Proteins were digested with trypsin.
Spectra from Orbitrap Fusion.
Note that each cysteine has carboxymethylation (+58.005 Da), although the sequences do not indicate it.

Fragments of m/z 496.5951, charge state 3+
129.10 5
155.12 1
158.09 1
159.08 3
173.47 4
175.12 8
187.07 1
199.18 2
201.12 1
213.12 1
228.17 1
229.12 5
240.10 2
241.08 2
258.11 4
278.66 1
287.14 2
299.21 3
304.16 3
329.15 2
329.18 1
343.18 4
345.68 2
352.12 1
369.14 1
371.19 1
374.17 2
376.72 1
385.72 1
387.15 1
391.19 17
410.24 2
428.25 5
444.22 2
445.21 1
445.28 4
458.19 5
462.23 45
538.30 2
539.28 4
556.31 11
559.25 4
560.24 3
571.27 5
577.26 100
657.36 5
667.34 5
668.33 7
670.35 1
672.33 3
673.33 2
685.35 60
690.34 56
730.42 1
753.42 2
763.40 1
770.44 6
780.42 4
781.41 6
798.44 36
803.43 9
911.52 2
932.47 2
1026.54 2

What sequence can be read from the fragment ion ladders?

A neutral mass of 1486.763 Da follows from the precursor at m/z 496.5951 with charge 3+.

In the y series, reading runs from the C-terminus and begins at water plus a proton (19.018):
y1 175.12: +156.10 = R
y2 304.16: +129.04 = E
y3 391.19: +87.03 = S
y4 462.23: +71.04 = A
y5 577.26: +115.03 = D
y6 690.34: +113.08 = L/I
y7 803.43: +113.09 = L/I
y8 932.47: +129.04 = E
Between the last y ion and the whole peptide (MH+): 555.30 = an unread stretch

b series | from N-terminus | start H+ (1.007):
b2 228.17: +227.16 = a gap consistent with K + V
b3 299.21: +71.04 = A
b4 428.25: +129.04 = E
b5 556.31: +128.06 = Q
b6 685.35: +129.04 = E
b7 798.44: +113.09 = L/I
b8 911.52: +113.08 = L/I
b9 1026.54: +115.02 = D

The steps fix <227.16>AEQELLDASER, where a mass stands for residues that they leave open. Read L as L or I.

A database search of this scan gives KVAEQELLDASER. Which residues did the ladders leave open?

227.16: KV, 227.163 by calculation
Calculated mass 1486.763 Da; observed 1486.763 Da.

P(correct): 0.99
Fragment annotation: y1-NH3 = 158.09; internal AS = 159.08; y1 = 175.12; internal DA = 187.07; internal LD-CO = 201.12; b2 = 228.17; internal LD = 229.12; internal EQ-H2O = 240.10; internal EQ = 258.11; b5^2+ = 278.66; y2-NH3 = 287.14; b3 = 299.21; y2 = 304.16; internal AEQ = 329.15; b6^2+ = 343.18; y6^2+ = 345.68; internal EQE-H2O = 369.14; internal QEL = 371.19; y3-NH3 = 374.17; internal EQE = 387.15; y3 = 391.19; b4-H2O = 410.24; b4 = 428.25; y4-H2O = 444.22; y4-NH3 = 445.21; internal AEQE = 458.19; y4 = 462.23; b5-H2O = 538.30; b5-NH3 = 539.28; b5 = 556.31; y5-H2O = 559.25; y5-NH3 = 560.24; y5 = 577.26; a6 = 657.36; b6-H2O = 667.34; b6-NH3 = 668.33; y6-H2O = 672.33; b6 = 685.35; y6 = 690.34; a7 = 770.44; b7-H2O = 780.42; b7-NH3 = 781.41; b7 = 798.44; y7 = 803.43; b8 = 911.52; y8 = 932.47; b9 = 1026.54